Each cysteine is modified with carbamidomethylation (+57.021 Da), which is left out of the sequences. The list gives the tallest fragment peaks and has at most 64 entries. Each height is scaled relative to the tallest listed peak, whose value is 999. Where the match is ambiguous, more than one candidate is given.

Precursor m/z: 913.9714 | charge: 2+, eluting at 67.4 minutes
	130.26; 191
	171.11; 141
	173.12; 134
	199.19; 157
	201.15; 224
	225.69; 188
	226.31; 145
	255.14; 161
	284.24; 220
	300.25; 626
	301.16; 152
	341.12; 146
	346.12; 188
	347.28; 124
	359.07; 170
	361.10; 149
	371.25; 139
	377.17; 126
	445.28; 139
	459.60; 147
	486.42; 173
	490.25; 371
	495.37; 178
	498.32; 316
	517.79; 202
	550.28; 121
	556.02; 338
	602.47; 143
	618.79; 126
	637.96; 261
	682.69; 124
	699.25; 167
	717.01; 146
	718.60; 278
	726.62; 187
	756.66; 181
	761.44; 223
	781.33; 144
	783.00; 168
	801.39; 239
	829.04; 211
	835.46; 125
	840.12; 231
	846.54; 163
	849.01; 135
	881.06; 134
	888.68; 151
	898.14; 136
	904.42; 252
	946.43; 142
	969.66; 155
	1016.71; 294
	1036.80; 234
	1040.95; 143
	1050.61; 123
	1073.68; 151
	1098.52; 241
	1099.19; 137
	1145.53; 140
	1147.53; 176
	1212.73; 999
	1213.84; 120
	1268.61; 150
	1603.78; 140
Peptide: SIVVSEPVGLQPMEADR, probability 99%
Modifications: none; Formula: C78H131N21O27S; Precursor mass error: +2.1 ppm; Bond coverage: 9 of 16; Precursor neutral mass: 1825.928 Da; Residues whose order the peaks leave open: S1-I2, V4-S5, P7-V8, G9-L10, P12-M13, A15-R17
Fragment annotation: 173.12 (a2), 201.15 (b2), 300.25 (b3), 361.10 (y3), 371.25 (a4), 486.42 (b5), 490.25 (y4), 718.60 (y6), 846.54 (y7), 1016.71 (y9), 1098.52 (y10-NH3), 1212.73 (y11), 1213.84 (y11 iso1)

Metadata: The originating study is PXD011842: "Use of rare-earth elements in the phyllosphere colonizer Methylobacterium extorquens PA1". The specimen is from Methylorubrum extorquens PA1. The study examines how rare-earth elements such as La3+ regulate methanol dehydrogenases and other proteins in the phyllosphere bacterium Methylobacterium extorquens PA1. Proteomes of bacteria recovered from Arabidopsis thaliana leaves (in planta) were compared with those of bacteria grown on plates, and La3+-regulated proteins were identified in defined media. Conditions of this sample: strain: PA1; material: bacterial cells. The digestion used trypsin. The mass spectrometer used was Orbitrap Fusion, with HCD as the fragmentation method. Expect fragment mass errors of up to 0.5 m/z.